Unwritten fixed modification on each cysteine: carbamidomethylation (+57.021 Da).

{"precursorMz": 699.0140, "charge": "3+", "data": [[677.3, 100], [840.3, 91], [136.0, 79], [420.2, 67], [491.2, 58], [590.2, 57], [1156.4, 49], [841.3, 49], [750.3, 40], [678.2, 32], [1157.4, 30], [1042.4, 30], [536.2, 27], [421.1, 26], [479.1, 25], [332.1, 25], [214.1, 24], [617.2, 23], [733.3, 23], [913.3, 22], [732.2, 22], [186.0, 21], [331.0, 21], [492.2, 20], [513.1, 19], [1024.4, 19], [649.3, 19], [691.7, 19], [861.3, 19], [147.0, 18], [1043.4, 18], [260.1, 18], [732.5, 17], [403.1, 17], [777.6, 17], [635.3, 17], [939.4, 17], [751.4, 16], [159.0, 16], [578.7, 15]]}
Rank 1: VNAGHGLTYENVYSVACLK
Certainty: 99%
Chemical formula: C92H143N25O29S
Monoisotopic mass: 2094.0204 Da
Matched intensity: 86%
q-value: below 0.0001
Source protein: Pyridoxine 5'-phosphate synthase (pdxJ, Q10X41)
Residues whose order the peaks leave open: V1-N2, A3-H5
Interpreted peaks: 677.3: y6, 840.3: y7, 136.0: imm Y, 420.2: y3, 491.2: y4, 590.2: y5, 1156.4: b11, 841.3: y7 13C, 750.3: b8, 678.2: y6 13C, 1157.4: b11 13C, 1042.4: b10, 536.2: b6, 421.1: y3 13C, 479.1: b5, 214.1: b2, 733.3: b8-NH3, 913.3: b9, 732.2: b8-H2O, 186.0: a2, 492.2: y4 13C, 513.1: b10-NH3²⁺ or b10-H2O²⁺, 1024.4: b10-H2O, 649.3: b7, 147.0: y1, 1043.4: b10 13C, 260.1: y2, 403.1: y3-NH3, 939.4: y8, 751.4: b8 13C, 578.7: b11²⁺

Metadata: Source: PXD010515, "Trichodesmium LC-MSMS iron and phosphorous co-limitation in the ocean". Species: Trichodesmium erythraeum IMS101. Conditions of this sample: strain: IMS101. Peptides were produced with trypsin as the protease. Data were collected on Orbitrap Fusion. Fragment tolerance: 0.5 m/z.